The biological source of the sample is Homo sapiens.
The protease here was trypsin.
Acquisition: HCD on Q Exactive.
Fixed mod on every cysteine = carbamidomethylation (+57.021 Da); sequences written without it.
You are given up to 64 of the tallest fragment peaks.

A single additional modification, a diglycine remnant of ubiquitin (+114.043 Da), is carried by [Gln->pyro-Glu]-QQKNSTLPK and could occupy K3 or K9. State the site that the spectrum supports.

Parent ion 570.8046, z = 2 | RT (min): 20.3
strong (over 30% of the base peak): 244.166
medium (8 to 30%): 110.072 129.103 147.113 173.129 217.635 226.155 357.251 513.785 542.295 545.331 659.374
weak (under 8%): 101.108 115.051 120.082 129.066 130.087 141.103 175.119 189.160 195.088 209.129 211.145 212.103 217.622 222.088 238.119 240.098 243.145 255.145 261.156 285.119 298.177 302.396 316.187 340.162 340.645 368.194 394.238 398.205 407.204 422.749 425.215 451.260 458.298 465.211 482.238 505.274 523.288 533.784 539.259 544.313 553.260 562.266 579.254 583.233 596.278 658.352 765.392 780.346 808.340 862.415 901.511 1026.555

Judged by y1 at 147.113, y2 at 244.166 and y5 at 545.331, the fit is to K3 and not to K9. The position is K3, as in [Gln->pyro-Glu]-QQK[GG]NSTLPK.

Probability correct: 99%
Peak identities: 101.108 = K immonium | 129.103 = y1-H2O | 130.087 = y1-NH3 | 147.113 = y1 | 211.145 = LP internal | 212.103 = a2 | 222.088 = b2-H2O | 226.155 = y2-H2O | 240.098 = b2 | 244.166 = y2 | 357.251 = y3 | 451.260 = y7²⁺ | 458.298 = y4 | 465.211 = b3-NH3 | 482.238 = b3 | 545.331 = y5 | 579.254 = b4-NH3 | 596.278 = b4 | 659.374 = y6 | 901.511 = y7